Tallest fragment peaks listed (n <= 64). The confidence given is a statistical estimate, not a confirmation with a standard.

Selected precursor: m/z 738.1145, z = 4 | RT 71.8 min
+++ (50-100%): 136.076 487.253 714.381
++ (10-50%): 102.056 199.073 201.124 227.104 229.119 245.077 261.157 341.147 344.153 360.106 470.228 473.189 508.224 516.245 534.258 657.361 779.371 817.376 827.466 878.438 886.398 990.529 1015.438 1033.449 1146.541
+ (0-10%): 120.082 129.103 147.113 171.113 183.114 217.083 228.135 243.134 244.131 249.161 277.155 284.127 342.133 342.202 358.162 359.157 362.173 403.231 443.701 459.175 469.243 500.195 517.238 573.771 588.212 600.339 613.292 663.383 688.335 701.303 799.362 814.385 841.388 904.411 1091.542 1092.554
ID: TPYTAPGESEILDLDDELYLGGLPENK
Est. probability: 0.98
Alternative assignments: none
Chemical formula: C131H201N29O48
Observed mass: 2948.429 Da
Fragment assignments: 102.056 imm E | 129.103 y1-H2O | 136.076 imm Y | 147.113 y1 | 171.113 a2 | 199.073 int ES-H2O | 201.124 int LD-CO | 217.083 int ES | 227.104 int PE | 228.135 int LGG | 229.119 int LD | 243.134 int EI | 244.131 y4²⁺ | 245.077 int DE | 249.161 int LY-CO | 261.157 y2 | 277.155 int LY | 284.127 int PGE | 341.147 int PEN | 342.202 int ILD | 358.162 int DEL | 360.106 int DDE | 362.173 b3 | 459.175 int DLDD | 469.243 y4-H2O | 470.228 y4-NH3 | 473.189 int LDDE | 487.253 y4 | 516.245 b5-H2O | 534.258 b5 | 600.339 y5 | 657.361 y6 | 688.335 b7 | 714.381 y7 | 799.362 b8-H2O | 817.376 b8 | 827.466 y8 | 886.398 b9-H2O | 904.411 b9 | 990.529 y9 | 1015.438 b10-H2O | 1033.449 b10 | 1146.541 b11
Apparently also in the isolation window: LGEHNIDVLEGNEQFINAAK, 3+, precursor 737.71. Ions: 403.231 y4 | 663.383 y6 | 779.371 b7 | 878.438 b8

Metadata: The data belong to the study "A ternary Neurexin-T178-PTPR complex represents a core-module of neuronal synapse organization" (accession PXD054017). Species listed for the study: Mus musculus and Rattus norvegicus. The digestion used trypsin. Fragmentation by HCD.